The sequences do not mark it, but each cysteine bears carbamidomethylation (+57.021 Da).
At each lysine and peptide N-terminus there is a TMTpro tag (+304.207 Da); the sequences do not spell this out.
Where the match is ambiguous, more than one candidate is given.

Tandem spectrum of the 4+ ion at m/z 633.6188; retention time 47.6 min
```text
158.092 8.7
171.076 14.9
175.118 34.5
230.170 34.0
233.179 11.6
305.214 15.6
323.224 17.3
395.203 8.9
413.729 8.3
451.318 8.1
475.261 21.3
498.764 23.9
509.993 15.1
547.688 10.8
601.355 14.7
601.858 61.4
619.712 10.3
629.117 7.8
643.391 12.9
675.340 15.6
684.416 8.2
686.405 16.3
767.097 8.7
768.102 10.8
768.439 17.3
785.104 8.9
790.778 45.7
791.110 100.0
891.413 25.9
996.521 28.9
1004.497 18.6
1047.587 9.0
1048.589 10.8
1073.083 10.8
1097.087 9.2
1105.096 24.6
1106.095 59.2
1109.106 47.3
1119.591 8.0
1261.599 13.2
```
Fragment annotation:
- 158.09: y1-NH3
- 175.12: y1
- 305.21: whole tag
- 475.26: y4
- 509.99: b5^3+
- 547.69: b6^3+
- 619.71: b8^3+
- 629.12: p-H2O^4+
- 643.39: b9^3+
- 675.34: y6
- 686.41: b10^3+
- 891.41: y8
- 1004.50: y9
- 1261.60: y11
Peptide: TKKQELSEAEQATR
Confidence: 99%
Modifications: only the fixed ones | Molecular formula: C90[13C]21H190N24[15N]6O35 | Mass error: -3.0 ppm | Intensity explained: 27% | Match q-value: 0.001 | Taxon: Homo sapiens | Precursor neutral mass: 2530.446 Da

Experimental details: Organism: Homo sapiens. Proteins were cut into peptides with trypsin. Instrument: Orbitrap Exploris 480 (fragmentation by HCD).